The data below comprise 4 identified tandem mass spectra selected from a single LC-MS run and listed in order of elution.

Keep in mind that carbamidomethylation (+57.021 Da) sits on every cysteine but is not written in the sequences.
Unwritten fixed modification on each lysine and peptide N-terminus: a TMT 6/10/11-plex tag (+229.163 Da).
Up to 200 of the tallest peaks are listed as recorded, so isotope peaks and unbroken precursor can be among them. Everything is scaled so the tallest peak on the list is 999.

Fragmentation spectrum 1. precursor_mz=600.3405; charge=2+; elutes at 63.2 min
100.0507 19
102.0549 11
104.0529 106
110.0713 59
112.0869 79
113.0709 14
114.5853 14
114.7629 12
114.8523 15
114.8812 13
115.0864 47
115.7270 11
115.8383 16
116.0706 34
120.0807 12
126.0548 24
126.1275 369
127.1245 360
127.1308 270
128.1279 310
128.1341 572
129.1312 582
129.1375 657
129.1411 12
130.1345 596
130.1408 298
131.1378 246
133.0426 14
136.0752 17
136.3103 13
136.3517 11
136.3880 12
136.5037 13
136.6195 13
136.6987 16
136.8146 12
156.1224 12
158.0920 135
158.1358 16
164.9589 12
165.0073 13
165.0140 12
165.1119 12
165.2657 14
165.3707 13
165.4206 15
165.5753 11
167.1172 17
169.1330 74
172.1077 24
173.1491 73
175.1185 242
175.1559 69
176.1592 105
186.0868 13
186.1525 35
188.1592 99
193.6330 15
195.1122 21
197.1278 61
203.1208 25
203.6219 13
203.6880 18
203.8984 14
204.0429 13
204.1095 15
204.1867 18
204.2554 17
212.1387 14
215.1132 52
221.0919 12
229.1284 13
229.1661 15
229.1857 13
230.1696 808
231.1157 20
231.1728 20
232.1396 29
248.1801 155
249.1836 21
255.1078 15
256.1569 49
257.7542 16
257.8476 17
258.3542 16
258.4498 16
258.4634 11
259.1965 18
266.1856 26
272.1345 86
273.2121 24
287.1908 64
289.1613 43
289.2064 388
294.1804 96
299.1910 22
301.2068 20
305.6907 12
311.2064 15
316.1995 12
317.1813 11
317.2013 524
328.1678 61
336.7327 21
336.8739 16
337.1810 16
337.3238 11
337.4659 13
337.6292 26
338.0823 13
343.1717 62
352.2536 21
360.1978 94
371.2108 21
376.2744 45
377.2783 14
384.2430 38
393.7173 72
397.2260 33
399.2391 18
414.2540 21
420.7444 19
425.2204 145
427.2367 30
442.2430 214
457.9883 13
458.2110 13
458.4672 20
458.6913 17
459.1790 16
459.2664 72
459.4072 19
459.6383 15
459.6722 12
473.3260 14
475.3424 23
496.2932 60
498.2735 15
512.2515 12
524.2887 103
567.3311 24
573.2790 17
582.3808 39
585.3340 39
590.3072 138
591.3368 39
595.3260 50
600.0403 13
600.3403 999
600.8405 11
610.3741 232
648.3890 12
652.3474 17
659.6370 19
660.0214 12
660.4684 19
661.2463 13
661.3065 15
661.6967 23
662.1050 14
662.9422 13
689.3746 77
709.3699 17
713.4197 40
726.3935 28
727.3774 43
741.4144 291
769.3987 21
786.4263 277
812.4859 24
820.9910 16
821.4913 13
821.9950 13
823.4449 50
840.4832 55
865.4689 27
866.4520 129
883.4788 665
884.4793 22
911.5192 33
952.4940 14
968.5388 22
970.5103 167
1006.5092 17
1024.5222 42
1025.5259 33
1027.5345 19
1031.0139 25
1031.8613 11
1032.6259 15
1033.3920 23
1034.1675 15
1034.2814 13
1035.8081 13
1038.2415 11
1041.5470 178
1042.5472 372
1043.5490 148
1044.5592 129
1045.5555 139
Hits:
1) SPPVMVAGGR, probability 0.99
PTMs: only the fixed ones
Theoretical neutral mass: 1198.6695 Da
Backbone bonds with an ion: 9 of 9
Fragment annotation: 104.0529 [immonium M], 112.0869 [immonium R-NH3], 126.1275 [reporter ion], 127.1245 [reporter ion], 127.1308 [reporter ion], 128.1279 [reporter ion], 128.1341 [reporter ion], 129.1312 [reporter ion], 129.1375 [reporter ion], 129.1411 [reporter ion], 130.1345 [reporter ion], 130.1408 [reporter ion], 131.1378 [reporter ion], 158.0920 [y1-NH3], 167.1172 [int PP-CO], 169.1330 [int PV-CO], 175.1185 [y1], 186.0868 [int AGG], 195.1122 [int PP], 197.1278 [int PV], 203.1208 [int VM-CO], 215.1132 [y2-NH3], 230.1696 [intact tag], 231.1157 [int VM], 231.1728 [intact tag isotope], 232.1396 [y2], 272.1345 [y3-NH3], 289.1613 [y3], 289.2064 [a1], 294.1804 [int PPV], 317.2013 [b1], 328.1678 [int PVM], 343.1717 [y4-NH3], 360.1978 [y4], 393.7173 [y8^2], 414.2540 [b2], 425.2204 [int PPVM], 427.2367 [int PVMV], 442.2430 [y9^2], 459.2664 [y5], 498.2735 [int PVMVA], 524.2887 [int PPVMV], 573.2790 [y6-NH3], 582.3808 [a4], 590.3072 [y6], 591.3368 [p-H2O^2], 595.3260 [int PPVMVA], 600.3403 [p^2], 600.8405 [p^2 isotope], 610.3741 [b4], 689.3746 [y7], 713.4197 [a5], 741.4144 [b5], 769.3987 [y8-NH3], 786.4263 [y8], 812.4859 [a6], 840.4832 [b6], 866.4520 [y9-NH3], 883.4788 [y9], 884.4793 [y9 isotope], 911.5192 [b7], 968.5388 [b8]

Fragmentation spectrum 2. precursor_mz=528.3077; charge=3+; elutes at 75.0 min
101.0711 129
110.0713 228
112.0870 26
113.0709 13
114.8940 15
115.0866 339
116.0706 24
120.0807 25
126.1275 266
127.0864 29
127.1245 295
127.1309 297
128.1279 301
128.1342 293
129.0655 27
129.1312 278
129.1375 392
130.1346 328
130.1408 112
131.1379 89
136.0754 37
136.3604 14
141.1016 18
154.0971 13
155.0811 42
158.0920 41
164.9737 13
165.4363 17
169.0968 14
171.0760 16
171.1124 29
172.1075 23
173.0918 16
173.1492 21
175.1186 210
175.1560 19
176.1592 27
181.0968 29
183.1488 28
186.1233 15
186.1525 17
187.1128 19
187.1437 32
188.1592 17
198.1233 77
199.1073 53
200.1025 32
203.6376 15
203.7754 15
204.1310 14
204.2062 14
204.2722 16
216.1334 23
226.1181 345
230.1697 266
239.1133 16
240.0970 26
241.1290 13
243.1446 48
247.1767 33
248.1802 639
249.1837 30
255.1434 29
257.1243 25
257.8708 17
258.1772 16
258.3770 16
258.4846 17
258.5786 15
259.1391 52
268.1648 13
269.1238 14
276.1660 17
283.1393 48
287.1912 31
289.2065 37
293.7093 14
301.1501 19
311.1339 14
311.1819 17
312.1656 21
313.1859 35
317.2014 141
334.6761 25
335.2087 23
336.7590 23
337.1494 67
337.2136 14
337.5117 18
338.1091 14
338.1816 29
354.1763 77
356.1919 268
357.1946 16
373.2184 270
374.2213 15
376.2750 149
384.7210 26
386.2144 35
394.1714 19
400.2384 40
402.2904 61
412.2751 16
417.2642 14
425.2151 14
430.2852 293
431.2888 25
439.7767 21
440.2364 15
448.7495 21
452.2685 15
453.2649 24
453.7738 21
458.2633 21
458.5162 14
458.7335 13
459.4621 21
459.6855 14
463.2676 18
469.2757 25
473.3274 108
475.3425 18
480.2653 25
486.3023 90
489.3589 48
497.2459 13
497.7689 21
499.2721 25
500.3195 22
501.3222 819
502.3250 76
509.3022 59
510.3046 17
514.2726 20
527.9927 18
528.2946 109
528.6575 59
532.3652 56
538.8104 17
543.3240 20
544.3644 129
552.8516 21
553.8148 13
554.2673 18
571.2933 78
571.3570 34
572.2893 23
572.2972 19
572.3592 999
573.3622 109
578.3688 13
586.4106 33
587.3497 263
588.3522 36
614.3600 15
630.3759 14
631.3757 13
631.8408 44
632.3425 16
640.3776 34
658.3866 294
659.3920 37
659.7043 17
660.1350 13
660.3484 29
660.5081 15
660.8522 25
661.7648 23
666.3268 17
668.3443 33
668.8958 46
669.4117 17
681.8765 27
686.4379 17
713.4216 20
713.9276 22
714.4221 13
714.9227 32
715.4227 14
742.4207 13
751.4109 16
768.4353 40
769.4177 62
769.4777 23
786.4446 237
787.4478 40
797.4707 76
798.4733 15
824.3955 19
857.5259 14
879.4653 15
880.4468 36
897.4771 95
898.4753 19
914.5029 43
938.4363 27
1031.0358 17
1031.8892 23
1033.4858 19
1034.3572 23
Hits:
1) SLAAPQQATLPTR, probability 0.99
PTMs: only the fixed ones
Theoretical neutral mass: 1581.9041 Da
Backbone bonds with an ion: 12 of 12
Fragment annotation: 101.0711 [immonium Q], 112.0870 [immonium R-NH3], 126.1275 [reporter ion], 127.1245 [reporter ion], 127.1309 [reporter ion], 128.1279 [reporter ion], 128.1342 [reporter ion], 129.1312 [reporter ion], 129.1375 [reporter ion], 130.1346 [reporter ion], 130.1408 [reporter ion], 131.1379 [reporter ion], 141.1016 [int AP-CO], 155.0811 [int AT-H2O], 158.0920 [y1-NH3], 169.0968 [int AP], 171.1124 [int PT-CO], 172.1075 [int QA-CO], 173.0918 [int AT], 175.1186 [y1], 181.0968 [int PT-H2O], 187.1128 [y3^2], 198.1233 [int PQ-CO], 199.1073 [int PT], 200.1025 [int QA], 226.1181 [int PQ], 230.1697 [intact tag], 257.1243 [int QQ], 259.1391 [y2-NH3], 276.1660 [y2], 283.1393 [int QAT-H2O], 289.2065 [a1], 301.1501 [int QAT], 317.2014 [b1], 354.1763 [int PQQ], 356.1919 [y3-NH3], 357.1946 [y3-NH3 isotope], 373.2184 [y3], 374.2213 [y3 isotope], 384.7210 [y7-H2O^2], 402.2904 [a2], 412.2751 [b2-H2O], 425.2151 [int APQQ], 430.2852 [b2], 431.2888 [b2 isotope], 448.7495 [y8-H2O^2], 469.2757 [y4-NH3], 473.3274 [a3], 486.3023 [y4], 497.7689 [y9-NH3^2], 501.3222 [b3], 502.3250 [b3 isotope], 544.3644 [a4], 572.3592 [b4], 573.3622 [b4 isotope], 587.3497 [y5], 588.3522 [y5 isotope], 640.3776 [y6-H2O], 658.3866 [y6], 659.3920 [y6 isotope], 669.4117 [b5], 768.4353 [y7-H2O], 769.4177 [y7-NH3], 769.4777 [a6], 786.4446 [y7], 787.4478 [y7 isotope], 797.4707 [b6], 798.4733 [b6 isotope], 897.4771 [y8-NH3], 898.4753 [y8-NH3 isotope], 914.5029 [y8]

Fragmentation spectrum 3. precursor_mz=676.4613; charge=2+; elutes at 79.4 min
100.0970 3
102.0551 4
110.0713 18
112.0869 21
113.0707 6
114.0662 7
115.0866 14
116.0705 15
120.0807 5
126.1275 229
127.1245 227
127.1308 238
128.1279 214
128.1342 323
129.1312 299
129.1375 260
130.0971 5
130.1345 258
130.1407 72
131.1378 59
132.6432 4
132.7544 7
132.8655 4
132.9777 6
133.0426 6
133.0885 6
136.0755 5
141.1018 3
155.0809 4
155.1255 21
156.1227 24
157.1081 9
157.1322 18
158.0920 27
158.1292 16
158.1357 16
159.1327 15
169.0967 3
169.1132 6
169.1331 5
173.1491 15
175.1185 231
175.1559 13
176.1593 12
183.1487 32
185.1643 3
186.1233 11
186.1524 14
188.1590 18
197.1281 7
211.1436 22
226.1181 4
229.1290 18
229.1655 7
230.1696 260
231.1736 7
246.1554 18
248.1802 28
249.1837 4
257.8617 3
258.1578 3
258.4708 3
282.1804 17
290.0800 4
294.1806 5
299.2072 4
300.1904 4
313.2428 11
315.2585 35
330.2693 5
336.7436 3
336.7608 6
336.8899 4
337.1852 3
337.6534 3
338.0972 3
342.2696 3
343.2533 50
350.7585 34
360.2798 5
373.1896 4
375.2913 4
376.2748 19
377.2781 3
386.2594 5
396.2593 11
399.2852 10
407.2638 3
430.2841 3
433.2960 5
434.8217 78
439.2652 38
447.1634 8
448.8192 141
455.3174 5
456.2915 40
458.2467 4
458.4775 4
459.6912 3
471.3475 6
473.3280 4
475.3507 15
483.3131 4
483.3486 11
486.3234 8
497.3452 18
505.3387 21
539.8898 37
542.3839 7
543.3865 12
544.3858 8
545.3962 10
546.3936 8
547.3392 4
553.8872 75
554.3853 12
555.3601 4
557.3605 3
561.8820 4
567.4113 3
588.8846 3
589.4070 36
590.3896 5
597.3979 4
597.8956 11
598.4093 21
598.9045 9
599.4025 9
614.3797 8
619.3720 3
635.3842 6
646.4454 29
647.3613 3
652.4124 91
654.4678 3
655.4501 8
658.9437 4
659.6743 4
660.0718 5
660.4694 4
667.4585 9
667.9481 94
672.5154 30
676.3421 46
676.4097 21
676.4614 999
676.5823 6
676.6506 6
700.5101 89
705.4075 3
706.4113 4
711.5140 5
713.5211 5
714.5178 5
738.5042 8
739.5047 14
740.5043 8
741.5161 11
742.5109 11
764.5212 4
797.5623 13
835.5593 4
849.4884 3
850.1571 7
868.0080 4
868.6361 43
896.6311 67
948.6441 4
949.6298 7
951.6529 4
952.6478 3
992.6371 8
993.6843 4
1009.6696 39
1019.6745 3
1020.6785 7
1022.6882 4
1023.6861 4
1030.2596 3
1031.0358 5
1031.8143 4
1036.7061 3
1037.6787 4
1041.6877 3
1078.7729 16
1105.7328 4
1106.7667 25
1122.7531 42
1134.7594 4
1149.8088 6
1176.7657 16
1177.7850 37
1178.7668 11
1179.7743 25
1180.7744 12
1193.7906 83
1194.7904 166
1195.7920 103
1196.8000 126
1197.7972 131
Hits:
1) LKPVPIAR, probability 0.99
PTMs: only the fixed ones
Theoretical neutral mass: 1350.9117 Da
Backbone bonds with an ion: 7 of 7
Fragment annotation: 112.0869 [immonium R-NH3], 126.1275 [reporter ion], 127.1245 [reporter ion], 127.1308 [reporter ion], 128.1279 [reporter ion], 128.1342 [reporter ion], 129.1312 [reporter ion], 129.1375 [reporter ion], 130.1345 [reporter ion], 130.1407 [reporter ion], 131.1378 [reporter ion], 157.1081 [y1-H2O], 158.0920 [y1-NH3], 169.1331 [int PV-CO], 175.1185 [y1], 183.1487 [int PI-CO], 197.1281 [int PV], 211.1436 [int PI], 229.1290 [y2-NH3], 230.1696 [intact tag], 231.1736 [intact tag isotope], 246.1554 [y2], 282.1804 [int PIA], 294.1806 [int PVP], 315.2585 [a1], 343.2533 [b1], 407.2638 [int PVPI], 439.2652 [y4-NH3], 448.8192 [b4^2], 455.3174 [int KP], 456.2915 [y4], 497.3452 [b5^2], 505.3387 [y7^2], 553.8872 [b6^2], 554.3853 [int KPV], 555.3601 [y5], 589.4070 [b7^2], 635.3842 [y6-NH3], 652.4124 [y6], 667.4585 [p-H2O^2], 667.9481 [p-NH3^2], 672.5154 [a2], 676.4614 [p^2], 700.5101 [b2], 797.5623 [b3], 868.6361 [a4], 896.6311 [b4], 992.6371 [y7-NH3], 993.6843 [b5], 1009.6696 [y7], 1078.7729 [a6], 1106.7667 [b6]

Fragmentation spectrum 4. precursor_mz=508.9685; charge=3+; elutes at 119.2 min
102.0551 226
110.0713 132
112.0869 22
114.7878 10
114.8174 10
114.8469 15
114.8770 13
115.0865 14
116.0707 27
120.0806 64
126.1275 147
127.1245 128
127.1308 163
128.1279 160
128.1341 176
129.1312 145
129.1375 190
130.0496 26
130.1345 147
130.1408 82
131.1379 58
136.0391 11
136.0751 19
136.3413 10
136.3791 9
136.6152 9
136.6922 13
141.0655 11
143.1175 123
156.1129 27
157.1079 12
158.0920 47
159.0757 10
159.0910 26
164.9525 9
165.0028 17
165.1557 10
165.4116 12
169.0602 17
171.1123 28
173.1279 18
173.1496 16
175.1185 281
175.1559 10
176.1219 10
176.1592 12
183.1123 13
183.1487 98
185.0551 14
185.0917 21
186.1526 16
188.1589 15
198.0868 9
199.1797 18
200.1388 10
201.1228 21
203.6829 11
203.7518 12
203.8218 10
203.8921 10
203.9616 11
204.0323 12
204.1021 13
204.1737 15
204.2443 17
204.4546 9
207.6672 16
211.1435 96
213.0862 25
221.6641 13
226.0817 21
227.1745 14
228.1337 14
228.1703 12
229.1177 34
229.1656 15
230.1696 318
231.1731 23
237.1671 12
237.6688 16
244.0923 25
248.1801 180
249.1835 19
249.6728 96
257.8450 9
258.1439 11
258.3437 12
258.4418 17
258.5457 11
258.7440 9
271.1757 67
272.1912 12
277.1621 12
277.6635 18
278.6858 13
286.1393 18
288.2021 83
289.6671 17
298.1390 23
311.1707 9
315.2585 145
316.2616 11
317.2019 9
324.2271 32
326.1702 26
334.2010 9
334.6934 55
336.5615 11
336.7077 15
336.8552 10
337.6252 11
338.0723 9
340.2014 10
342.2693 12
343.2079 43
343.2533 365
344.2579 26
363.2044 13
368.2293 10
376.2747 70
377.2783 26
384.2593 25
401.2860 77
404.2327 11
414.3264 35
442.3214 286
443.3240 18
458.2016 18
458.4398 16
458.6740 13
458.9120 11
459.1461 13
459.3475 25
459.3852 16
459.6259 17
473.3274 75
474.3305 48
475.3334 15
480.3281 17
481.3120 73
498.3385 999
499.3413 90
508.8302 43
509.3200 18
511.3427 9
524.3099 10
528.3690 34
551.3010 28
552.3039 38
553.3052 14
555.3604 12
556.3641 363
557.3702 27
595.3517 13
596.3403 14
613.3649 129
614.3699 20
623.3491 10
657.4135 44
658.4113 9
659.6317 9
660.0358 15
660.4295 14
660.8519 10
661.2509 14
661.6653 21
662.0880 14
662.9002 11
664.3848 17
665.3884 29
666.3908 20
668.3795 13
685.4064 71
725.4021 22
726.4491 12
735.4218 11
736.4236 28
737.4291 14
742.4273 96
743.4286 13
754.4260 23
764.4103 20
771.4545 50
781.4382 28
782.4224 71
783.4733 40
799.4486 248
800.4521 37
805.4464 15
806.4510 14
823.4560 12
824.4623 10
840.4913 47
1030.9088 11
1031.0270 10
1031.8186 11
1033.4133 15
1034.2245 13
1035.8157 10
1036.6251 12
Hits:
1) IVNEGGIDPLLR, probability 0.99
PTMs: only the fixed ones
Theoretical neutral mass: 1523.8874 Da
Backbone bonds with an ion: 11 of 11
Fragment annotation: 102.0551 [immonium E], 112.0869 [immonium R-NH3], 126.1275 [reporter ion], 127.1245 [reporter ion], 127.1308 [reporter ion], 128.1279 [reporter ion], 128.1341 [reporter ion], 129.1312 [reporter ion], 129.1375 [reporter ion], 130.1345 [reporter ion], 130.1408 [reporter ion], 131.1379 [reporter ion], 143.1175 [int GI-CO], 157.1079 [y1-H2O], 158.0920 [y1-NH3], 171.1123 [int GI], 175.1185 [y1], 176.1219 [y1 isotope], 183.1487 [int PL-CO], 185.0917 [int DP-CO], 199.1797 [int LL-CO], 201.1228 [int ID-CO], 211.1435 [int PL], 213.0862 [int DP], 226.0817 [int NE-H2O], 227.1745 [int LL], 228.1337 [int GGI], 229.1177 [int ID], 230.1696 [intact tag], 231.1731 [intact tag isotope], 244.0923 [int NE], 249.6728 [y4^2], 271.1757 [y2-NH3], 286.1393 [int GID], 288.2021 [y2], 315.2585 [a1], 316.2616 [a1 isotope], 324.2271 [int PLL], 326.1702 [int IDP], 343.2533 [b1], 344.2579 [b1 isotope], 384.2593 [y3-NH3], 401.2860 [y3], 414.3264 [a2], 442.3214 [b2], 443.3240 [b2 isotope], 480.3281 [y4-H2O], 481.3120 [y4-NH3], 498.3385 [y4], 499.3413 [y4 isotope], 528.3690 [a3], 556.3641 [b3], 557.3702 [b3 isotope], 595.3517 [y5-H2O], 596.3403 [y5-NH3], 613.3649 [y5], 614.3699 [y5 isotope], 657.4135 [a4], 658.4113 [a4 isotope], 668.3795 [b4-NH3], 685.4064 [b4], 725.4021 [b5-NH3], 726.4491 [y6], 742.4273 [b5], 743.4286 [b5 isotope], 771.4545 [a6], 781.4382 [b6-H2O], 782.4224 [b6-NH3], 783.4733 [y7], 799.4486 [b6], 800.4521 [b6 isotope], 840.4913 [y8]

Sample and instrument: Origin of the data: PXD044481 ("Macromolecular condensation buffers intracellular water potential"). The sample under study is from Mus musculus. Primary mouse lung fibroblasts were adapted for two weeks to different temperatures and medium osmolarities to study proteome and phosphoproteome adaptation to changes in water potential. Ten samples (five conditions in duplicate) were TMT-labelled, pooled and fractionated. Recorded for this sample: material: primary lung fibroblasts; tmt channels: control, hypoosmotic, hyperosmotic, low temperature, high temperature (duplicates) mixed in one run. Protease for the digest: trypsin. How were the spectra acquired? On Q Exactive, using HCD.